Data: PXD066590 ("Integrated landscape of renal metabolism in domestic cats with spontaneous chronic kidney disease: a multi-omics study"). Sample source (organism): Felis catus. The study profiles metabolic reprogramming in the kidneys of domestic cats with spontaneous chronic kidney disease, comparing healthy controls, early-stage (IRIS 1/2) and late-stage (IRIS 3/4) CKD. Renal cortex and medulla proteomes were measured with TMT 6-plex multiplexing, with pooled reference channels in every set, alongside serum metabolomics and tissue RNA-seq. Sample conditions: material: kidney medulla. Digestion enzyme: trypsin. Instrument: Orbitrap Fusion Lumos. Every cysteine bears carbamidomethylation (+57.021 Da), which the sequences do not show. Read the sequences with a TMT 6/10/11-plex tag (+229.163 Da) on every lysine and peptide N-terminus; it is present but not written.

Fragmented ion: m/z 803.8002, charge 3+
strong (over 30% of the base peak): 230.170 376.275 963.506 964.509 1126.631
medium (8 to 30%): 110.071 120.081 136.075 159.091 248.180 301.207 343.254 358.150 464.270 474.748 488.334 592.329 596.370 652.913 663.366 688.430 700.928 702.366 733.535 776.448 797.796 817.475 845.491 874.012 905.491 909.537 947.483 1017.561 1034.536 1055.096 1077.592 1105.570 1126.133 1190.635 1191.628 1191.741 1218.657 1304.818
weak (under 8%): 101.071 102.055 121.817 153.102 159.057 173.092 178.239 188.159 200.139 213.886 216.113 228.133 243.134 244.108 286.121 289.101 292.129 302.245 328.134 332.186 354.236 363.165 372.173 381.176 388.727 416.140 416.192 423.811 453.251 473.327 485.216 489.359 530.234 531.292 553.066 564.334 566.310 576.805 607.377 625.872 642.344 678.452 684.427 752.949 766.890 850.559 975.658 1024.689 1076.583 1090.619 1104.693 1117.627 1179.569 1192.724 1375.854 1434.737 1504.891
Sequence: AYQALEEALSEEIKK (99%)
Modifications: only the fixed ones
Intensity explained: 44%
Protein: guanylate kinase (GUK1, A0ABI7ZRL9)
Precursor neutral mass: 2408.379 Da
Stretches of unproven order: none
Peak assignments: 101.071 Q immonium | 102.055 E immonium | 136.075 Y immonium | 230.170 tag ion | 301.207 b1 | 363.165 internal-YQA | 372.173 internal-LEE | 376.275 y1 | 423.811 y3^2+ | 464.270 b2 | 488.334 y4^2+ | 564.334 a3 | 592.329 b3 | 596.370 y6^2+ | 652.913 y7^2+ | 663.366 b4 | 688.430 y8^2+ | 733.535 y2 | 752.949 y9^2+ | 776.448 b5 | 797.796 parent-18^3+ | 817.475 y10^2+ | 874.012 y11^2+ | 905.491 b6 | 909.537 y12^2+ | 975.658 y4 | 1017.561 b14^2+ | 1034.536 b7 | 1055.096 y14^2+ | 1104.693 y5 | 1105.570 b8 | 1191.741 y6 | 1218.657 b9 | 1304.818 y7 | 1375.854 y8 | 1434.737 b11 | 1504.891 y9